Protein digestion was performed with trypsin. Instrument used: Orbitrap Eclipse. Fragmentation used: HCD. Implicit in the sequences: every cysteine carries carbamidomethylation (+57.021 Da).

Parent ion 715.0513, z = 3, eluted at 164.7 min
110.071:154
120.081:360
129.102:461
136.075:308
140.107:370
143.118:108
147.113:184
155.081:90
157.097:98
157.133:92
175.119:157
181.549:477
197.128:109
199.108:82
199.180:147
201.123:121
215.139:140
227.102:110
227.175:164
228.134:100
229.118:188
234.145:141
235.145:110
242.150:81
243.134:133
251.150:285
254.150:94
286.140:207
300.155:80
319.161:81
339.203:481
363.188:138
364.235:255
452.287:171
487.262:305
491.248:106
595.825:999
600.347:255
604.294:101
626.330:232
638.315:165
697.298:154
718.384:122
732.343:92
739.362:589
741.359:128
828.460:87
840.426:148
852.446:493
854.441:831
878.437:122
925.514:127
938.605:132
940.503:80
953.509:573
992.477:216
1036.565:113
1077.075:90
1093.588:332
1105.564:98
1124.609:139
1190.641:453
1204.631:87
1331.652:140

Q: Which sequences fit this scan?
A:
* IHLFDIDVPGK[Propionyl]ITFQESK 0.90

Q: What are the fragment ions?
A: 595.83 [y10++], 854.44 [b7], 739.36 [y6], 953.51 [b8], 852.45 [y7], 339.20 [int(PGK[Propionyl])], 129.10 [y1-H2O], 1190.64 [y10], 120.08 [imm(F)], 1093.59 [y9], 251.15 [b2], 364.24 [b3], 626.33 [b5], 229.12 [int(DI)], 147.11 [y1], 452.29 [int(PGK[Propionyl]I)], 638.32 [y5], 110.07 [imm(H)], 234.15 [y2], 215.14 [int(IT)], 363.19 [y3], 925.51 [a8], 201.12 [int(DI-CO)], 1036.57 [y8], 197.13 [int(VP)], 491.25 [y4], 254.15 [int(VPG)], 155.08 [int(PG)], 242.15 [int(GK[Propionyl])]

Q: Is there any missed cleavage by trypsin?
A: Count: 0.

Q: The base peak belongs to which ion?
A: The ion at m/z 595.825 is y10++, corresponding to the last 10 residues (PGKITFQESK), charge 2+.

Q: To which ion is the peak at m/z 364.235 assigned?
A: m/z 364.235 is identified as b3, representing the first 3 residues (IHL), charge 1+.